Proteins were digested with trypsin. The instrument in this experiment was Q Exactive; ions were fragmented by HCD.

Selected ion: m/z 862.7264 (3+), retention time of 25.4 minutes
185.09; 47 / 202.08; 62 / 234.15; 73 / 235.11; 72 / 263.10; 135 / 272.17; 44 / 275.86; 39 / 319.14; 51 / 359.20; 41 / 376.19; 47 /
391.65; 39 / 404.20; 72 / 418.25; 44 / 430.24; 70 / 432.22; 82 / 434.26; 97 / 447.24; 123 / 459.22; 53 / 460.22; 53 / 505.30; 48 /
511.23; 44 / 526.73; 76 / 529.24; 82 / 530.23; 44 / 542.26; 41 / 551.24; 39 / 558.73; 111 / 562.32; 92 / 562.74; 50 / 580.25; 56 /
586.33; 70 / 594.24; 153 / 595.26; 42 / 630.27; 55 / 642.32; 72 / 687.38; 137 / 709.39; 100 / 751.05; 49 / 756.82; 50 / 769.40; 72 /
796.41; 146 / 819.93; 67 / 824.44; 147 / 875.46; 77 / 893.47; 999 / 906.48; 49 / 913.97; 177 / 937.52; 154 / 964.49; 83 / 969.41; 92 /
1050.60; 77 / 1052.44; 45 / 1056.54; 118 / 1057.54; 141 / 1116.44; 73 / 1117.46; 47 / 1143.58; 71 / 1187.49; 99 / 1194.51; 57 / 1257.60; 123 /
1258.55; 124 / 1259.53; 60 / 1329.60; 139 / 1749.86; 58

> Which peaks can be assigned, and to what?
internal PS	185.09
internal NS	202.08
y2	234.15
internal SF	235.11
y4	434.26
y9(2+)	447.24
internal PSFGA	460.22
y5	505.30
b9(2+)	558.73
y6	562.32
b10(2+)	594.24
y7	709.39
b14-H2O(2+)	756.82
y8	796.41
y9-H2O	875.46
y9	893.47
b8	969.41
y10	1056.54
y10 iso1	1057.54
b9	1116.44
y11	1143.58
b10	1187.49
y12	1257.60

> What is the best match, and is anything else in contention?
GFYTHDTFM[Oxidation]AAANSYPSFGASISK [very strong]

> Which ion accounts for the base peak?
Ion y9 is the peak at m/z 893.47: the last 9 residues (PSFGASISK), charge 1+.

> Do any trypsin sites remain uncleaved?
No site was missed.

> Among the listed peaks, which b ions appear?
b8, b9 and b10.

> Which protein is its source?
Endochitinase CHI (CHI, O24603, Arabidopsis thaliana), residues 100 to 123 (shared; other genes: 2).